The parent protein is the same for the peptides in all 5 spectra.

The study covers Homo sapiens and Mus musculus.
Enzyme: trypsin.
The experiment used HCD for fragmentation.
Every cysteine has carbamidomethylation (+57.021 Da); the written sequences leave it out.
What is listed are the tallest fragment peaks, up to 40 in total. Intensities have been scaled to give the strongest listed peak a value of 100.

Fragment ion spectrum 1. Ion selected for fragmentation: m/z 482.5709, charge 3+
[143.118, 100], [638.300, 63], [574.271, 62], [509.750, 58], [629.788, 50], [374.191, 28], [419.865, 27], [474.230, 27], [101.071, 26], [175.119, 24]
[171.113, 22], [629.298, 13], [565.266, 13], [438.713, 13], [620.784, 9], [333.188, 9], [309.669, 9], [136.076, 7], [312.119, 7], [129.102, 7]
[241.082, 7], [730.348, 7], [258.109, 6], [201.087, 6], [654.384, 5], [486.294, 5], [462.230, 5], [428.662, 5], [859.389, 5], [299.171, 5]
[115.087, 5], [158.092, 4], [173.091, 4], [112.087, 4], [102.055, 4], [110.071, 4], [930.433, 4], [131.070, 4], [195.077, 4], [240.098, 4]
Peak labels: 101.071 Q immonium; 102.055 E immonium; 112.087 R-NH3 immonium; 143.118 a(2); 158.092 y(1)-NH3; 171.113 b(2); 173.091 internal EA-CO; 175.119 y(1); 201.087 internal EA; 240.098 internal QE-H2O; 258.109 internal QE; 299.171 b(3); 309.669 y(5)^2; 333.188 y(3); 374.191 y(6)^2; 438.713 y(7)^2; 462.230 y(4); 474.230 y(8)^2; 509.750 y(9)^2; 565.266 y(10)-H2O^2; 574.271 y(10)^2; 629.298 y(11)-H2O^2; 629.788 y(11)-NH3^2; 638.300 y(11)^2; 730.348 y(6)-NH3; 859.389 y(7)-NH3; 930.433 y(8)-NH3
First choice: GLQEAAEERESAR [very strong, 99%]

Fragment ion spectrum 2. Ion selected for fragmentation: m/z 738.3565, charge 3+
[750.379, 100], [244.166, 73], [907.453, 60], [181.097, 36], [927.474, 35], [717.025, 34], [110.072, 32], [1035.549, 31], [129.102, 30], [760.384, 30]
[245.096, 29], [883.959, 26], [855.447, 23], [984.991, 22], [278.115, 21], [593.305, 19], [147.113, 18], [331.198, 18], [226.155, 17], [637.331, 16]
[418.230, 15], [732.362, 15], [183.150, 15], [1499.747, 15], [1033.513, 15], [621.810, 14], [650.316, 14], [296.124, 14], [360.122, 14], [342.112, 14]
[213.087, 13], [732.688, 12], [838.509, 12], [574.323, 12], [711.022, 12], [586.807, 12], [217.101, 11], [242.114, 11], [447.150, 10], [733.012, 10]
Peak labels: 110.072 H immonium; 129.102 y(1)-H2O; 147.113 y(1); 181.097 b(2)-CH4SO; 213.087 internal PD; 217.101 a(2); 226.155 y(2)-H2O; 242.114 internal SGP; 244.166 y(2); 245.096 b(2); 296.124 b(3)-CH4SO; 331.198 y(3); 342.112 b(3)-H2O; 360.122 b(3); 418.230 y(4); 447.150 b(4); 574.323 y(6); 586.807 y(11)^2; 593.305 internal PETHK; 637.331 y(12)^2; 650.316 b(7)-CH4SO; 717.025 precursor-CH4SO^3; 732.688 precursor-NH3^3; 750.379 y(14)^2; 760.384 y(8); 855.447 y(16)^2; 883.959 y(17)^2; 907.453 y(9); 927.474 y(18)^2; 984.991 y(19)^2; 1033.513 y(20)^2; 1035.549 y(10); 1499.747 y(14)
First choice: M[Oxidation]PDSGPLPETHKFGEGVSSPK [very strong, 99%]

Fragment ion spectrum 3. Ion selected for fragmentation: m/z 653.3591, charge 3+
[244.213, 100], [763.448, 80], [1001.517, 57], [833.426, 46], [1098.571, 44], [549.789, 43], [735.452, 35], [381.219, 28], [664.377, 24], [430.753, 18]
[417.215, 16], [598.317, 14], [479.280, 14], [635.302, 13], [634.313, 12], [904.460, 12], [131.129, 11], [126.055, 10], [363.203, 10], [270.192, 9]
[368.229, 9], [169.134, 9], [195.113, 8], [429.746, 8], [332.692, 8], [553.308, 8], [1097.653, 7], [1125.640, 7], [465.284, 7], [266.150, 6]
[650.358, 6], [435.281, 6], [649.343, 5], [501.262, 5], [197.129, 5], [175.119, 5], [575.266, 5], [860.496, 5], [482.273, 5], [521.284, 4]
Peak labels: 169.134 a(2); 175.119 y(1); 195.113 internal PP; 197.129 b(2); 266.150 internal PPA; 363.203 internal PPPA; 417.215 y(7)^2; 430.753 b(8)^2; 479.280 b(9)^2; 482.273 b(4); 501.262 y(9)^2; 521.284 y(4); 549.789 y(10)^2; 553.308 b(5); 598.317 y(11)^2; 649.343 y(5); 650.358 b(6); 664.377 internal PERAPL; 735.452 a(7); 763.448 b(7); 833.426 y(7); 860.496 b(8); 904.460 y(8); 1001.517 y(9); 1097.653 a(11); 1098.571 y(10); 1125.640 b(11)
First choice: VPERAPLPPPAPSQFQAR [very strong, 99%]

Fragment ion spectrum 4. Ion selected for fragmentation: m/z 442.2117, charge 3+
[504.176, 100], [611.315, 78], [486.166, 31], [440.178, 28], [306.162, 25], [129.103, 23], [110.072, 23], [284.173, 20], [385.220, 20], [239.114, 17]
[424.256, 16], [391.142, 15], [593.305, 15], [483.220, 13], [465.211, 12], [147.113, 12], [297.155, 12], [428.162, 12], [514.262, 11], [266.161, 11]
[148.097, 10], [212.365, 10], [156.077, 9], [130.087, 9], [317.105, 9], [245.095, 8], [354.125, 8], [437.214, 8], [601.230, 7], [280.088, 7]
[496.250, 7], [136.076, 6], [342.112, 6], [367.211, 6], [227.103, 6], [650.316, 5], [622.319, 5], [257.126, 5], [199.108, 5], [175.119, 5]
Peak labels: 110.072 H immonium; 129.103 y(1)-H2O; 130.087 y(1)-NH3; 147.113 y(1); 199.108 internal PE-CO; 227.103 internal PE; 239.114 internal TH; 245.095 b(2); 266.161 y(2)-H2O; 284.173 y(2); 297.155 y(5)-H2O^2; 306.162 y(5)^2; 342.112 b(3)-H2O; 367.211 y(3)-H2O; 385.220 y(3); 440.178 b(5)-CH4SO; 465.211 internal PETH; 486.166 b(5)-H2O; 496.250 y(4)-H2O; 504.176 b(5); 514.262 y(4); 593.305 y(5)-H2O; 601.230 b(6); 611.315 y(5); 650.316 b(7)-CH4SO
First choice: M[Oxidation]PDSGPLPETHK [very strong, 99%]

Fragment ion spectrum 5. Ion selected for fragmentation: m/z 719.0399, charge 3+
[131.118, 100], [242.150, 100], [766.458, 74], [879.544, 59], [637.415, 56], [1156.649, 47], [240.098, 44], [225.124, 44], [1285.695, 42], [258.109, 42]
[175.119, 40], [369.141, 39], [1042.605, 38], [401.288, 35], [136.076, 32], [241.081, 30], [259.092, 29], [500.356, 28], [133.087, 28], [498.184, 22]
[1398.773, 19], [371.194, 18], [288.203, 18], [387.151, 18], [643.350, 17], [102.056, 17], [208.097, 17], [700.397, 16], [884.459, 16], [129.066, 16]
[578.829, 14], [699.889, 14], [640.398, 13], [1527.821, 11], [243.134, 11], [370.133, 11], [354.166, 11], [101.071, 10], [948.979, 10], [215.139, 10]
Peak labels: 101.071 Q immonium; 102.056 E immonium; 136.076 Y immonium; 175.119 y(1); 215.139 internal EL-CO; 225.124 b(2)-NH3; 240.098 internal QE-H2O; 241.081 internal EE-H2O; 242.150 b(2); 243.134 internal EL; 258.109 internal QE; 259.092 internal EE; 288.203 y(2); 354.166 b(3)-NH3; 369.141 internal EQE-H2O; 371.194 b(3); 387.151 internal EQE; 401.288 y(3); 500.356 y(4); 578.829 y(9)^2; 637.415 y(5); 643.350 y(10)^2; 699.889 y(11)^2; 766.458 y(6); 879.544 y(7); 948.979 y(15)-NH3^2; 1042.605 y(8); 1156.649 y(9); 1285.695 y(10); 1398.773 y(11); 1527.821 y(12)
First choice: LQEQEELENYIEHVLLR [very strong, 99%]

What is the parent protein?
Neurosecretory protein VGF (VGF, O15240, Homo sapiens).

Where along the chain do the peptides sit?
VPERAPLPPPAPSQFQAR (217-234), MPDSGPLPETHK (235-246), MPDSGPLPETHKFGEGVSSPK (235-255), GLQEAAEERESAR (350-362), LQEQEELENYIEHVLLR (597-613).

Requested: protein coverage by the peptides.
The protein has 615 residues and they cover 69 of them (11%).